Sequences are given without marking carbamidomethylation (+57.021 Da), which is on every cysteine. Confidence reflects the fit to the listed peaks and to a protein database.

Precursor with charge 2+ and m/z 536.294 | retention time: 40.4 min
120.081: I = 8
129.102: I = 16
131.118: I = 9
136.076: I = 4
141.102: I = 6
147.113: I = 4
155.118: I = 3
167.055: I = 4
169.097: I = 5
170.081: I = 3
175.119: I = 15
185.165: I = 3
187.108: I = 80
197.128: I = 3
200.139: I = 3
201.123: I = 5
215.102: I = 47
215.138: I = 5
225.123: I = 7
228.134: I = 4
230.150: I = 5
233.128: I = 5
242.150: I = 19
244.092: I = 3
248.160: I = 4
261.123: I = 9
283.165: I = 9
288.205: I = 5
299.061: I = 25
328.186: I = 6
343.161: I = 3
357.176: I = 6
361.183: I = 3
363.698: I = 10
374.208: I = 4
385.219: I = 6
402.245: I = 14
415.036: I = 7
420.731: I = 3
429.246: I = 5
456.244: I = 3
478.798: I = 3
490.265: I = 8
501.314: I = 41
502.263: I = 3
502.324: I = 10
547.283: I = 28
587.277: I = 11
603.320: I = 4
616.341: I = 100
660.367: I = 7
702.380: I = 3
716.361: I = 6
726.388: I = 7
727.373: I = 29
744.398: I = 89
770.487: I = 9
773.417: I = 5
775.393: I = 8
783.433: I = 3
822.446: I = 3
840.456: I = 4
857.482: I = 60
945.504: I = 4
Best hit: N[+0.9840]VLQDVNLR
Confidence: 99%
Alternative assignments: none
Modifications: deamidation on N1 | Theoretical neutral mass: 1070.5720 Da | Explained intensity: 67% | Cleavages seen: 7 of 8 | Protein's organism: Homo sapiens | Neutral mass: 1070.573 Da | Stretches of unproven order: N1-V2
Fragment matches: y5 (616.34); y6 (744.40); a2 (187.11); y7 (857.48); b2 (215.10); y4 (501.31); y6-NH3 (727.37); int LQ (242.15); y1 (175.12); y3 (402.25); y6-H2O^2 (363.70); y6-H2O (726.39); int LQD (357.18); y3-NH3 (385.22); b3 (328.19); y2 (288.21); y7^2 (429.25); y7-NH3 (840.46); int NL (228.13); y7-NH3^2 (420.73); int QDV (343.16); int QD (244.09); b4 (456.24); int NL-CO (200.14)

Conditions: Species sampled: Homo sapiens. Proteolysis was carried out with trypsin. Fragmented by HCD.